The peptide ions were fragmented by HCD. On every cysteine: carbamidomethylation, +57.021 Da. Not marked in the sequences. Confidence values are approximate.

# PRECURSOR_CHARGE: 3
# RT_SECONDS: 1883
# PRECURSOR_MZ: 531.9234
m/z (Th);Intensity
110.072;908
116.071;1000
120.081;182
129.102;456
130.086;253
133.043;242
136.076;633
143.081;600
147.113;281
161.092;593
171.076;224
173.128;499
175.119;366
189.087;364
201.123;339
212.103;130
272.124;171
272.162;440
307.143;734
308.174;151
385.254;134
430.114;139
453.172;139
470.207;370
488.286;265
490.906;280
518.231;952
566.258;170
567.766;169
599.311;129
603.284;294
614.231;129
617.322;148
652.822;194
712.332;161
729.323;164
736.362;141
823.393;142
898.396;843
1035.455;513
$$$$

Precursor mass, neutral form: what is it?
1592.748 Da. Working: subtract the proton mass 1.00728 from the m/z, then multiply by 3.

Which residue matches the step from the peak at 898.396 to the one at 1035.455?
Gap: 137.059 | Match: histidine (H) | Residue mass: 137.059

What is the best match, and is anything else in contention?
STTVAVHGEEIYCK 99%

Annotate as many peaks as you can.
110.072 imm. H
129.102 y1-H2O
130.086 y1-NH3
133.043 imm. C(cam)
136.076 imm. Y
147.113 y1
161.092 a2
171.076 b2-H2O
173.128 TV-CO internal
189.087 b2
201.123 TV internal
272.124 b3-H2O
272.162 TVA internal
307.143 y2
308.174 AVH internal
453.172 HGEE internal
470.207 y3
518.231 y8^2
567.766 y9^2
603.284 y10^2
652.822 y11^2
712.332 y5
898.396 y7
1035.455 y8

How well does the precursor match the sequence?
The calculated m/z is 531.9241, so the error is -1.3 ppm.

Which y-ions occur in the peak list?
y1, y2, y3, y5, y7, y8, y9, y10 and y11.

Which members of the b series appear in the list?
b2.

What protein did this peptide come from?
Cysteine and glycine-rich protein 1 (CSRP1, P21291), residues 46 to 59.